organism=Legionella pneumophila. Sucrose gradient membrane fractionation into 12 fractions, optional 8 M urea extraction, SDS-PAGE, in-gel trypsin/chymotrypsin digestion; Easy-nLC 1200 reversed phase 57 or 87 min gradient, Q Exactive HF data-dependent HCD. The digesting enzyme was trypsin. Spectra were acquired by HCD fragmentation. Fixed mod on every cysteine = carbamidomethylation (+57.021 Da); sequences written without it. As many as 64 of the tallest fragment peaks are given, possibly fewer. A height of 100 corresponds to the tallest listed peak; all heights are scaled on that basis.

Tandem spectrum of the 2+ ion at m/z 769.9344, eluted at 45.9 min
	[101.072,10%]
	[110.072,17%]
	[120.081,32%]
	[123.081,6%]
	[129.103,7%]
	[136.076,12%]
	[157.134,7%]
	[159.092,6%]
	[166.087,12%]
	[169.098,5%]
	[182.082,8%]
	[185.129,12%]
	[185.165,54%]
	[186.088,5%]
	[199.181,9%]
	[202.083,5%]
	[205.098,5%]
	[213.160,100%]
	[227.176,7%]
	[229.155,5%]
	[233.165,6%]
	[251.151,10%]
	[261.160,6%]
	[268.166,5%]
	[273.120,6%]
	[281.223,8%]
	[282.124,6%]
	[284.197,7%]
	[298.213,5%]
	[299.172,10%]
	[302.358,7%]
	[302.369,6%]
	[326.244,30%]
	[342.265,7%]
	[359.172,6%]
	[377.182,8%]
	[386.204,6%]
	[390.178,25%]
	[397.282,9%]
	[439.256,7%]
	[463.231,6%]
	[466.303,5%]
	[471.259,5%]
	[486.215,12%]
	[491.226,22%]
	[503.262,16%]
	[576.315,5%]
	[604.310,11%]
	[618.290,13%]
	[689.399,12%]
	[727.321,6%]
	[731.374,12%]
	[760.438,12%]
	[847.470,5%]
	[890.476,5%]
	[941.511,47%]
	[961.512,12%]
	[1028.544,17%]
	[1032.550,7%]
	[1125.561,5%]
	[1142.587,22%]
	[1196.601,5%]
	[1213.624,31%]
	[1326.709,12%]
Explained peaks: {"b2": 213.160, "a2": 185.165, "y8": 941.511, "y11": 1213.624, "b3": 326.244, "y3": 390.178, "y10": 1142.587, "immonium H": 110.072, "y9": 1028.544, "y4": 503.262, "y5": 618.290, "immonium Y": 136.076, "int(PILDLH)": 689.399, "int(IA)": 185.129, "y12": 1326.709, "y6": 731.374, "int(IAN)": 299.172, "int(LH)": 251.151, "int(LI-CO)": 199.181, "b4": 397.282, "y1": 182.082, "int(IA-CO)": 157.134, "int(PILD)": 439.256, "int(LI)": 227.176, "int(IANS)": 386.204, "int(ANS)": 273.120, "int(NS)": 202.083, "int(LIA)": 298.213, "y8^2": 471.259, "y10-NH3": 1125.561, "int(AN)": 186.088, "y11-NH3": 1196.601}
First choice: VLIANSPILDLHAY
ID confidence: 0.99
Could also be: n/a
Molecular formula: C72H115N17O20 | Precursor mass error: +2.5 ppm | Share of listed intensity explained: 67% | Backbone bonds with an ion: 10 of 13 | Cleavage: one end was not made by the enzyme